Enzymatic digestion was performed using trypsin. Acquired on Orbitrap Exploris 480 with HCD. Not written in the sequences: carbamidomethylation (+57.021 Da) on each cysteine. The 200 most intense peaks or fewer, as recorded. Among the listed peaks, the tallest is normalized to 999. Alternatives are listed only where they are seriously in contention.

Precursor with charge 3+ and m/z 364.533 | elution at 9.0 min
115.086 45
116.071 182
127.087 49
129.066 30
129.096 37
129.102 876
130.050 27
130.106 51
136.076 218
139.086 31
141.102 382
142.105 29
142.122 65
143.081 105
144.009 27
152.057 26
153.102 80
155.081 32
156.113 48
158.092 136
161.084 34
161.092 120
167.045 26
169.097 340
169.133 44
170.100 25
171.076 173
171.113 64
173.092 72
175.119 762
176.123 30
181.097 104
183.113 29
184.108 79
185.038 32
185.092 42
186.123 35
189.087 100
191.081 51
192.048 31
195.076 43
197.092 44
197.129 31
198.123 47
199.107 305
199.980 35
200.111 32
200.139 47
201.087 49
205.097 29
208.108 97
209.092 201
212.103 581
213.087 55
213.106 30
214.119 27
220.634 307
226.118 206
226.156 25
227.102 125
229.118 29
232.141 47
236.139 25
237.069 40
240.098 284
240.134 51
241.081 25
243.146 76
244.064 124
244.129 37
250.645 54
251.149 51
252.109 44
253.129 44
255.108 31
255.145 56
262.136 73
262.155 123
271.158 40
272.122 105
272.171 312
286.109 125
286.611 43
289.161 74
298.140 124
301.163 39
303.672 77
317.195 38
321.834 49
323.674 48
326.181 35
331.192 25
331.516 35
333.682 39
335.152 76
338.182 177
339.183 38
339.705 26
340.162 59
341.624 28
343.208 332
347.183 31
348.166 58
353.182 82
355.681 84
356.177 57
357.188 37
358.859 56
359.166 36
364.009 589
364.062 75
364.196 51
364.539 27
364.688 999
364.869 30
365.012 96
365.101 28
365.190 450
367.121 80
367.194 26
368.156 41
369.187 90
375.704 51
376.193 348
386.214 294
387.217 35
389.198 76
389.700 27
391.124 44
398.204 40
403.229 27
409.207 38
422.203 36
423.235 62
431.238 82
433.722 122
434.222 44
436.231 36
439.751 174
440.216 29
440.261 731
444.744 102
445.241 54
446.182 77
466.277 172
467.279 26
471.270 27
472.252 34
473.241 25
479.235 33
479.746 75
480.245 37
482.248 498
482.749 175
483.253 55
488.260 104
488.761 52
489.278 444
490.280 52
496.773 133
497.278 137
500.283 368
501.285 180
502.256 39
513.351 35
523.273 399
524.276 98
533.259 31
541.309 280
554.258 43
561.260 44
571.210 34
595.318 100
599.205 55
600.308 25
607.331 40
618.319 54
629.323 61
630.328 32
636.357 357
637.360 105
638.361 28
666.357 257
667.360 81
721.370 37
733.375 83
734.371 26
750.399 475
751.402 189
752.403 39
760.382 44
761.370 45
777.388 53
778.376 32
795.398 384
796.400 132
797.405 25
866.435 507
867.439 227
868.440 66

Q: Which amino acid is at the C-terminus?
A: K = lysine.

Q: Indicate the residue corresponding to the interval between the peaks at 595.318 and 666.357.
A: Gap of 71.039 observed, consistent with residue mass 71.037 for alanine (A).

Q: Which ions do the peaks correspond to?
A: 129.102 y1-H2O; 130.106 y1-H2O 13C; 136.076 Y immonium; 226.156 b2; 240.134 b5-H2O(2+); 289.161 y4-H2O(2+); 321.834 y8(3+); 333.682 y5(2+); 358.859 p-NH3(3+); 389.198 y6-H2O(2+); 389.700 y6-H2O(2+) 13C; 398.204 y6(2+); 409.207 b4-NH3; 433.722 y7(2+); 434.222 y7(2+) 13C; 466.277 y3; 467.279 y3 13C; 473.241 b8(2+); 482.248 y8(2+); 482.749 y8(2+) 13C; 483.253 y8(2+) 13C2; 595.318 y4; 666.357 y5; 667.360 y5 13C; 777.388 y6-H2O; 778.376 y6-NH3; 795.398 y6; 796.400 y6 13C; 797.405 y6 13C2; 866.435 y7; 867.439 y7 13C; 868.440 y7 13C2

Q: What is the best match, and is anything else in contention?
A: KPAEAERYK
P(correct): 0.99